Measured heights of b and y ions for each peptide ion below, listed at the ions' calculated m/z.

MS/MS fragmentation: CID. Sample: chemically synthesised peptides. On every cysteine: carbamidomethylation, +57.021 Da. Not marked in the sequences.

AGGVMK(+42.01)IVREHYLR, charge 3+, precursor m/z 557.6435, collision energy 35
186.09: I = 2 <b(3)>;
285.16: I = 4 <b(4)>;
288.20: I = 2 <y(2)>;
416.20: I = 1 <b(5)>;
437.24: I = 7 <y(6)^2>;
451.27: I = 4 <y(3)>;
477.78: I = 2 <b(9)^2>;
486.77: I = 10 <y(7)^2>;
542.30: I = 2 <b(10)^2>;
543.31: I = 10 <y(8)^2>;
586.30: I = 2 <b(6)>;
588.33: I = 3 <y(4)>;
610.83: I = 3 <b(11)^2>;
628.37: I = 25 <y(9)^2>;
692.36: I = 2 <b(12)^2>;
693.89: I = 100 <y(10)^2>;
699.39: I = 3 <b(7)>;
717.37: I = 3 <y(5)>;
743.42: I = 9 <y(11)^2>;
771.93: I = 25 <y(12)^2>;
798.45: I = 1 <b(8)>;
800.44: I = 25 <y(13)^2>

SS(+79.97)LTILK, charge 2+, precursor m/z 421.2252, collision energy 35
147.11: I = 44 <y(1)>;
255.04: I = 45 <b(2)>;
260.20: I = 52 <y(2)>;
294.21: I = 3 <y(5)^2>;
368.12: I = 4 <b(3)>;
469.17: I = 5 <b(4)>;
474.33: I = 70 <y(4)>;
582.25: I = 6 <b(5)>;
587.41: I = 100 <y(5)>;
695.34: I = 8 <b(6)>;
754.41: I = 7 <y(6)>

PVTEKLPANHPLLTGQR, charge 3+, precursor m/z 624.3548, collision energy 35
197.13: I = 6 <b(2)>;
231.13: I = 2 <y(4)^2>;
298.18: I = 5 <b(3)>;
360.20: I = 5 <y(3)>;
392.74: I = 26 <y(7)^2>;
427.22: I = 7 <b(4)>;
461.25: I = 16 <y(4)>;
475.77: I = 1 <b(9)^2>;
518.29: I = 3 <y(9)^2>;
544.30: I = 33 <b(10)^2>;
553.81: I = 29 <y(10)^2>;
555.31: I = 10 <b(5)>;
574.33: I = 21 <y(5)>;
592.82: I = 9 <b(11)^2>;
602.33: I = 37 <y(11)^2>;
649.37: I = 7 <b(12)^2>;
658.88: I = 19 <y(12)^2>;
668.40: I = 12 <b(6)>;
687.41: I = 14 <y(6)>;
705.91: I = 5 <b(13)^2>;
722.92: I = 28 <y(13)^2>;
756.43: I = 3 <b(14)^2>;
765.45: I = 3 <b(7)>;
784.47: I = 89 <y(7)>;
787.44: I = 21 <y(14)^2>;
836.49: I = 3 <b(8)>;
837.97: I = 100 <y(15)^2>;
848.97: I = 2 <b(16)^2>;
887.50: I = 7 <y(16)^2>;
921.53: I = 4 <y(8)>;
950.53: I = 5 <b(9)>;
1035.57: I = 2 <y(9)>;
1087.59: I = 11 <b(10)>;
1203.66: I = 10 <y(11)>

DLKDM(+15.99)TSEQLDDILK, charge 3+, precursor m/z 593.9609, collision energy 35
229.12: I = 9 <b(2)>;
260.20: I = 8 <y(2)>;
357.21: I = 7 <b(3)>;
358.71: I = 5 <y(6)^2>;
360.67: I = 6 <b(6)^2>;
373.28: I = 10 <y(3)>;
404.18: I = 10 <b(7)^2>;
422.74: I = 22 <y(7)^2>;
468.70: I = 29 <b(8)^2>;
472.24: I = 5 <b(4)>;
487.26: I = 15 <y(8)^2>;
488.31: I = 17 <y(4)>;
530.78: I = 19 <y(9)^2>;
532.73: I = 82 <b(9)^2>;
581.30: I = 6 <y(10)^2>;
603.33: I = 100 <y(5)>;
619.28: I = 9 <b(5)>;
646.79: I = 10 <b(11)^2>;
654.82: I = 3 <y(11)^2>;
704.30: I = 13 <b(12)^2>;
712.33: I = 12 <y(12)^2>;
716.42: I = 95 <y(6)>;
720.32: I = 21 <b(6)>;
760.84: I = 16 <b(13)^2>;
776.38: I = 67 <y(13)^2>;
807.36: I = 18 <b(7)>;
817.38: I = 67 <b(14)^2>;
844.48: I = 81 <y(7)>;
936.40: I = 26 <b(8)>;
973.52: I = 29 <y(8)>;
1060.55: I = 4 <y(9)>;
1064.46: I = 8 <b(9)>

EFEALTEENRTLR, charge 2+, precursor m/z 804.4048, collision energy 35
288.20: I = 3 <y(2)>;
389.25: I = 9 <y(3)>;
394.72: I = 5 <y(6)^2>;
406.16: I = 5 <b(3)>;
459.24: I = 14 <y(7)^2>;
477.20: I = 9 <b(4)>;
509.77: I = 9 <y(8)^2>;
545.35: I = 7 <y(4)>;
566.31: I = 3 <y(9)^2>;
590.28: I = 9 <b(5)>;
601.83: I = 48 <y(10)^2>;
610.28: I = 3 <b(10)^2>;
659.39: I = 22 <y(5)>;
660.81: I = 5 <b(11)^2>;
666.35: I = 5 <y(11)^2>;
691.33: I = 7 <b(6)>;
717.35: I = 7 <b(12)^2>;
739.88: I = 100 <y(12)^2>;
788.44: I = 19 <y(6)>;
820.37: I = 2 <b(7)>;
917.48: I = 3 <y(7)>;
949.41: I = 5 <b(8)>;
1018.53: I = 9 <y(8)>;
1131.61: I = 3 <y(9)>;
1219.56: I = 7 <b(10)>;
1320.61: I = 3 <b(11)>;
1433.69: I = 16 <b(12)>

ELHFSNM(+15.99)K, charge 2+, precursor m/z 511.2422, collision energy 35
147.11: I = 2 <y(1)>;
243.13: I = 4 <b(2)>;
264.13: I = 1 <b(4)^2>;
294.15: I = 4 <y(2)>;
307.65: I = 1 <b(5)^2>;
321.65: I = 1 <y(5)^2>;
364.67: I = 2 <b(6)^2>;
380.19: I = 27 <b(3)>;
390.18: I = 100 <y(6)^2>;
408.19: I = 5 <y(3)>;
438.19: I = 9 <b(7)^2>;
446.72: I = 22 <y(7)^2>;
495.22: I = 44 <y(4)>;
527.26: I = 6 <b(4)>;
614.29: I = 10 <b(5)>;
642.29: I = 42 <y(5)>;
728.34: I = 20 <b(6)>;
779.35: I = 12 <y(6)>;
875.37: I = 5 <b(7)>;
892.43: I = 2 <y(7)>

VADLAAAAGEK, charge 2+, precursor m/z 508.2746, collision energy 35
171.11: I = 14 <b(2)>;
276.16: I = 2 <y(2)>;
286.14: I = 30 <b(3)>;
333.18: I = 16 <y(3)>;
399.22: I = 28 <b(4)>;
404.21: I = 21 <y(4)>;
423.22: I = 3 <y(9)^2>;
458.74: I = 1 <y(10)^2>;
470.26: I = 48 <b(5)>;
475.25: I = 34 <y(5)>;
541.30: I = 21 <b(6)>;
546.29: I = 87 <y(6)>;
612.34: I = 16 <b(7)>;
617.33: I = 100 <y(7)>;
683.37: I = 14 <b(8)>;
730.41: I = 23 <y(8)>;
740.39: I = 3 <b(9)>;
845.44: I = 94 <y(9)>;
869.44: I = 9 <b(10)>;
916.47: I = 10 <y(10)>

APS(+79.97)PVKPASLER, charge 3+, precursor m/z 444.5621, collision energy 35
169.10: I = 30 <b(2)>;
175.12: I = 23 <y(1)>;
288.16: I = 3 <y(5)^2>;
304.16: I = 10 <y(2)>;
330.66: I = 5 <b(6)^2>;
336.10: I = 28 <b(3)>;
336.69: I = 80 <y(6)^2>;
379.19: I = 3 <b(7)^2>;
400.73: I = 23 <y(7)^2>;
414.70: I = 23 <b(8)^2>;
417.25: I = 70 <y(3)>;
433.15: I = 12 <b(4)>;
450.27: I = 10 <y(8)^2>;
498.80: I = 100 <y(9)^2>;
504.28: I = 35 <y(4)>;
532.22: I = 18 <b(5)>;
575.31: I = 10 <y(5)>;
579.28: I = 18 <b(11)^2>;
582.29: I = 55 <y(10)^2>;
630.82: I = 18 <y(11)^2>;
660.31: I = 15 <b(6)>;
672.37: I = 38 <y(6)>;
800.46: I = 5 <y(7)>

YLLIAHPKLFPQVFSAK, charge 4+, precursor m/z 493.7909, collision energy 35
277.15: I = 8 <b(2)>;
356.21: I = 1 <b(6)^2>;
388.72: I = 4 <y(7)^2>;
390.24: I = 2 <b(3)>;
431.93: I = 1 <b(11)^3>;
452.25: I = 8 <y(4)>;
466.93: I = 2 <y(12)^3>;
468.79: I = 3 <b(8)^2>;
474.61: I = 38 <b(12)^3>;
507.64: I = 3 <b(13)^3>;
528.31: I = 7 <y(14)^3>;
551.32: I = 7 <y(5)>;
566.00: I = 100 <y(15)^3>;
598.86: I = 1 <b(10)^2>;
603.70: I = 12 <y(16)^3>;
609.35: I = 1 <b(16)^3>;
631.37: I = 6 <y(11)^2>;
711.42: I = 7 <b(6)>;
735.42: I = 4 <y(13)^2>;
791.96: I = 1 <y(14)^2>